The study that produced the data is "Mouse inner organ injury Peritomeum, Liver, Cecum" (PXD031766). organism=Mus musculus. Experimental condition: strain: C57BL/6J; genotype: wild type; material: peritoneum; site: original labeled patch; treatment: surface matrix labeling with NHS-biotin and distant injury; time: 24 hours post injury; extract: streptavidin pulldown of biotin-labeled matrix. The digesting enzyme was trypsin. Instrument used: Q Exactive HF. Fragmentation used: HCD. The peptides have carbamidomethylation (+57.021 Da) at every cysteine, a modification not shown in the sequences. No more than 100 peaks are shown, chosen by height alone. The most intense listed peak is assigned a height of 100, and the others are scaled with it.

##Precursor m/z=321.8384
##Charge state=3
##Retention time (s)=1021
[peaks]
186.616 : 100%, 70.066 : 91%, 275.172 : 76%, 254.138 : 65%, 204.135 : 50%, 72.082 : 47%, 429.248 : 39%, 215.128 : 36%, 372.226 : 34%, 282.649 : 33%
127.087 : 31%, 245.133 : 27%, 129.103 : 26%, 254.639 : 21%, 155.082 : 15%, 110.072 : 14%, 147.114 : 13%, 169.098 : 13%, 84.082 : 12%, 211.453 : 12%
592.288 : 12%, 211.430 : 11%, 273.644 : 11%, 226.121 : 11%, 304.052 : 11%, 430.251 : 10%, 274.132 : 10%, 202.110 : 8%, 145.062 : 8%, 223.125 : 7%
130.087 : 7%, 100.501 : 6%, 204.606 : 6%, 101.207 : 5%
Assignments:
147.114 y1
204.135 y2
275.172 y3
372.226 y4
186.616 y4^2
429.248 y5
215.128 y5^2
155.082 b2
592.288 b7
129.103 y1-H2O
130.087 y1-NH3
274.132 b3-H2O
127.087 a2
145.062 internal GS
169.098 internal PA
226.121 internal GPA
70.066 Imm-P
72.082 Imm-V
84.082 Imm-K-NH3
110.072 Imm-H
430.251 y5 13C
Possible identities:
1) GPHGSVGPAGK - 99%
Elemental formula: C41H66N14O13
Calculated mass: 962.4934 Da
Bond coverage: 6 of 10
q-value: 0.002
From protein: Collagen alpha-2(I) chain (Col1a2, Q01149)
Location: 970-980
Taxon: Mus musculus
Neutral mass: 962.493 Da